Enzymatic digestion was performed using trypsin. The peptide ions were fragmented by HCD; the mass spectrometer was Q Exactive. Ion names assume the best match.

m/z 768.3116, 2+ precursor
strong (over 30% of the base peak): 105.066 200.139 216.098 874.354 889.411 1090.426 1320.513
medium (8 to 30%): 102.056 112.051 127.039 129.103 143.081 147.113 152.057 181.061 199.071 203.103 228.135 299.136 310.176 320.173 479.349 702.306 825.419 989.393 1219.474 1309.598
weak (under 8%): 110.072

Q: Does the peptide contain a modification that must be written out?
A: No.

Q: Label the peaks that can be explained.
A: b2+ (216.098), y8+ (874.354), y12+ (1320.513), y10+ (1090.426), y11+ (1219.474), y9+ (989.393), y2+ (310.176), b2-NH3+ (199.071), y1-H2O+ (129.103), y1+ (147.113), y6+ (702.306), immonium E (102.056), b3-H2O+ (299.136)

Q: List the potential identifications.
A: SQTETDGDSSMSYK, 0.99

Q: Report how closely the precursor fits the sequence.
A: The error is -0.4 ppm, given a calculated m/z of 768.3119.

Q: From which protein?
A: Caspase drICE (Drice, O01382), residues 225 to 238.

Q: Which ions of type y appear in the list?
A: y1, y2, y6, y8, y9, y10, y11 and y12.

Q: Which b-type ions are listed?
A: b2.